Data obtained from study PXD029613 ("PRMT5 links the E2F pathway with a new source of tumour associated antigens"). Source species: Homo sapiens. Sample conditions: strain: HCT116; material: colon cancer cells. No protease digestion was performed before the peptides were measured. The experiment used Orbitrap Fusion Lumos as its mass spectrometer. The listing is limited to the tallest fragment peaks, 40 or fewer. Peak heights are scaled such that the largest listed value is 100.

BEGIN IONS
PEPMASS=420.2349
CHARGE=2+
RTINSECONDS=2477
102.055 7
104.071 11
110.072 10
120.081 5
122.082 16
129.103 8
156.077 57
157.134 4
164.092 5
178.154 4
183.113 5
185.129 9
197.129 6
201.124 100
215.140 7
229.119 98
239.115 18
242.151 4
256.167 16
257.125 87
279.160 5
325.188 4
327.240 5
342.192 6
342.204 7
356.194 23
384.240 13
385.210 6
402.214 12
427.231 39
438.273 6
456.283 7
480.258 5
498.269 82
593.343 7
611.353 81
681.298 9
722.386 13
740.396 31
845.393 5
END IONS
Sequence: VEIAAVTH, 99%
Chemical formula: C37H62N10O12 | Theoretical neutral mass: 838.4549 Da | Intensity explained: 83% | Bond coverage: 7 of 7 | Protein's organism: Homo sapiens | Precursor neutral mass: 838.455 Da | Stretches of unproven order: none
Fragment ions: E immonium 102.055 | H immonium 110.072 | y1+ 156.077 | internal IA-CO 157.134 | internal IA 185.129 | a2+ 201.124 | b2+ 229.119 | y2-H2O+ 239.115 | internal AAV 242.151 | internal IAA 256.167 | y2+ 257.125 | b3+ 342.204 | y3+ 356.194 | internal EIAA 385.210 | y4+ 427.231 | y5-H2O+ 480.258 | y5+ 498.269 | y6-H2O+ 593.343 | y6+ 611.353 | y7-H2O+ 722.386 | y7+ 740.396